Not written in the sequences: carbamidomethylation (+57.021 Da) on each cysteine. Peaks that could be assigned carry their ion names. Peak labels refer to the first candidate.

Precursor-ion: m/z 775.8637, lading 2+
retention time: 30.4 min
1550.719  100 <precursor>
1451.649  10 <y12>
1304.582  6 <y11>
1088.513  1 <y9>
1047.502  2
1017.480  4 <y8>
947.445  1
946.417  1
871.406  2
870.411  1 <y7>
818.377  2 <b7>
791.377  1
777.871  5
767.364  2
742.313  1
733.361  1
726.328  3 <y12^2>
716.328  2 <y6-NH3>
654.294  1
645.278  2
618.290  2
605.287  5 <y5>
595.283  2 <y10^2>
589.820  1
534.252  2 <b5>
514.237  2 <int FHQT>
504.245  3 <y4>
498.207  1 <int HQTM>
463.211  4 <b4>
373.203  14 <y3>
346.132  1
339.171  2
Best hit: VFDTAFHQTMPEK, probability 0.99
Mass error: -6.9 ppm; Explained intensity: 86%; Bonds covered: 10 of 12; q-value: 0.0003; Specificity: one end was not made by the enzyme; Stretches of unproven order: P11-K13

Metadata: The sample was digested using trypsin.